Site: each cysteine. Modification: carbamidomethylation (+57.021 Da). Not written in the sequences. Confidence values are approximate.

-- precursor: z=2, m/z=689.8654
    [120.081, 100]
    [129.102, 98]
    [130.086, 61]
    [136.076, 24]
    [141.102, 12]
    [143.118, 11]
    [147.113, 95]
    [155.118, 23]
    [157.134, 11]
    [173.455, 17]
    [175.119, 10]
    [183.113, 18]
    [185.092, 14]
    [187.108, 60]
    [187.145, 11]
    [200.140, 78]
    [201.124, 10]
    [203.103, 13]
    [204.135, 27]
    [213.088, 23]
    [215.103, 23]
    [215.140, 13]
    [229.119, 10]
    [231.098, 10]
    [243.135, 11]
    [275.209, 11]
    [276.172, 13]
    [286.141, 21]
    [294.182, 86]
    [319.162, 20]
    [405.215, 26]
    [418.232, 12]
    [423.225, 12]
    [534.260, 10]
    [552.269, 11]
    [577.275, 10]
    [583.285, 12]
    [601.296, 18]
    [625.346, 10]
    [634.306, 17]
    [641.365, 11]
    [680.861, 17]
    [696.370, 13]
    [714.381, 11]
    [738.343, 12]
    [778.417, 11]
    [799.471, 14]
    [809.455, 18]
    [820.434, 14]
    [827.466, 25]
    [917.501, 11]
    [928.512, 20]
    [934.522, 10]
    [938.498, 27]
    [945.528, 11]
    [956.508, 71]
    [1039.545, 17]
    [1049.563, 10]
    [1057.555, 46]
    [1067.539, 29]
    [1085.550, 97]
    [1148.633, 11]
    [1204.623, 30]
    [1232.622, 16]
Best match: ETVDRLLEEFK - confident, 99%
Molecular formula: C61H99N15O21; Share of listed intensity explained: 73%; Cleavages seen: 9 of 10; Protein: ABC transporter, ATP-binding protein (HMPREF0397_0631, D5RBP6); Protein positions: 115-125
Peak assignments: y1 at 147.113, y2 at 294.182, y3 at 423.225, y4 at 552.269, y8 at 1049.563, y9 at 1148.633, y10++ at 625.346, b2 at 231.098, b5 at 601.296, b6 at 714.381, b7 at 827.466, b8 at 956.508, b9 at 1085.550, b10 at 1232.622, y1-H2O at 129.102, y1-NH3 at 130.086, y2-H2O at 276.172, y3-H2O at 405.215, y4-H2O at 534.260, b2-H2O at 213.088, b5-H2O at 583.285, b6-H2O at 696.370, b7-H2O at 809.455, b8-H2O at 938.498, b9-H2O at 1067.539, a2 at 203.103, a7 at 799.471, a8 at 928.512, a9 at 1057.555, a10 at 1204.623, precursor-H2O++ at 680.861, int. TV-H2O at 183.113, int. VD-CO at 187.108, int. TV at 201.124, int. VD at 215.103, int. LE-CO at 215.140, int. LE at 243.135, F immonium at 120.081

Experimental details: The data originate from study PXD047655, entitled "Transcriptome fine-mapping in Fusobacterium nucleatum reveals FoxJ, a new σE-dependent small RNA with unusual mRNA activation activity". Sample species: Fusobacterium nucleatum subsp. nucleatum ATCC 23726. Experimental condition: strain: ATCC 23726; material: cells; genome: NZ_CP028109.1. enzyme=trypsin. MS2 spectra: HCD, acquired on Orbitrap Fusion.